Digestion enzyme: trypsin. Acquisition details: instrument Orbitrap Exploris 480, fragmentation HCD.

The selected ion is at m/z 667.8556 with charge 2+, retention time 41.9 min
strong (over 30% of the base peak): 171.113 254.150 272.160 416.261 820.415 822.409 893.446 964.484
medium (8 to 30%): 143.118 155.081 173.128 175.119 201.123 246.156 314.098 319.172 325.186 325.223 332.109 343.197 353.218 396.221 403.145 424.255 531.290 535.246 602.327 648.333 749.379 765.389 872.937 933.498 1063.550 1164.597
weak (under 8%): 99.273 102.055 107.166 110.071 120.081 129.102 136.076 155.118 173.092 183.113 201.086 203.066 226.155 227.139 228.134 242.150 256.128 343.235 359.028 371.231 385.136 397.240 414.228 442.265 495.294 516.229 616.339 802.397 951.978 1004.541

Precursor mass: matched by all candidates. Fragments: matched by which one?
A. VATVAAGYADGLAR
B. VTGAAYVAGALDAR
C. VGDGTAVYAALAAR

(A)

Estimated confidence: very strong
Peak labels: y1 +R 175.12, y2 +A 246.16, y4 +GL 416.26, y5 +D 531.29, y6 +A 602.33, y7 +Y 765.39, y8 +G 822.41, y9 +A 893.45, y10 +A 964.48, y11 +V 1063.55, y12 +T 1164.60, b2 +VA 171.11, b3 +T 272.16, b4 +V 371.23, b5 +A 442.27, b3-H2O 254.15, b4-H2O 353.22, b5-H2O 424.26, b6-H2O 495.29, a2 143.12, a4 343.24, int(AT-H2O) 155.08, int(AT) 173.09, int(TV-CO) 173.13, int(TV-H2O) 183.11, int(TV) 201.12, int(VAA) 242.15, int(ATVA) 343.20, immonium Y 136.08